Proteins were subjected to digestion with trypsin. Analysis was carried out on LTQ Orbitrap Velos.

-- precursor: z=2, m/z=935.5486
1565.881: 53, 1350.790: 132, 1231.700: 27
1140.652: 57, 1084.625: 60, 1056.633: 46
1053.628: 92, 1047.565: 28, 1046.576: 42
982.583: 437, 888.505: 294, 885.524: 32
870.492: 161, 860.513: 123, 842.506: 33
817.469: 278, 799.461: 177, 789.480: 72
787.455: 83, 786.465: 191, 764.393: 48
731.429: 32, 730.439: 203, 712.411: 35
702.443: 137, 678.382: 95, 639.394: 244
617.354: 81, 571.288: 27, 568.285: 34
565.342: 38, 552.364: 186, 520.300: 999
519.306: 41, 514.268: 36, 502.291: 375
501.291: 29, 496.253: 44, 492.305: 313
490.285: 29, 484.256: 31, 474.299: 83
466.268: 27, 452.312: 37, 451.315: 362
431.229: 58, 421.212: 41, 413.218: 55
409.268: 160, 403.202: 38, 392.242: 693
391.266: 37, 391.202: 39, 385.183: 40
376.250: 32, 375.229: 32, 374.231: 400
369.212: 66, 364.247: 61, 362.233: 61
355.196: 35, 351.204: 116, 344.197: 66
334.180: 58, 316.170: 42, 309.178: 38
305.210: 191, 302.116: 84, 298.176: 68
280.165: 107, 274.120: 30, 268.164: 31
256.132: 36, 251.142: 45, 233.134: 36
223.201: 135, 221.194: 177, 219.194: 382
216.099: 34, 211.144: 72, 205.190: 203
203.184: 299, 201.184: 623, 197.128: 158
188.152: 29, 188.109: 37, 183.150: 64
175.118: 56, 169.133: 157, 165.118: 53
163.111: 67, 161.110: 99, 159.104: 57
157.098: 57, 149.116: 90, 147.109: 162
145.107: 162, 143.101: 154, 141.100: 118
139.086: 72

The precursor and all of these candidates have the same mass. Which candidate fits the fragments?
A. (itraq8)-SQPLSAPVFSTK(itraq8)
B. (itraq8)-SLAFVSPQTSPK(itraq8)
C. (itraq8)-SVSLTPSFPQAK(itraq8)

Candidate A, (itraq8)-SQPLSAPVFSTK(itraq8). Number of matched b and y ions: 17 for A, 2 for B and 2 for C.

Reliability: 0.99
Fragment ions: 520.300 [b2] | 392.242 [b1] | 982.583 [y6] | 502.291 [b2-H2O] | 451.315 [y1] | 492.305 [a2] | 888.505 [b6] | 817.469 [b5] | 639.394 [y3] | 730.439 [b4] | 786.465 [y4] | 305.210 [cleaved tag] | 552.364 [y2] | 799.461 [b5-H2O] | 870.492 [b6-H2O] | 197.128 [PV internal] | 169.133 [PV-CO internal] | 702.443 [a4] | 1350.790 [y10] | 860.513 [a6] | 280.165 [PLS-H2O internal] | 1053.628 [y7] | 617.354 [b3] | 211.144 [PL internal] | 298.176 [PLS internal] | 344.197 [PVF internal] | 369.212 [PLSA internal] | 183.150 [PL-CO internal] | 364.247 [a1] | 1084.625 [b8] | 431.229 [PVFS internal] | 1140.652 [y8] | 1056.633 [a8] | 355.196 [SAPV internal] | 885.524 [y5] | 268.164 [APV internal] | 1231.700 [b9]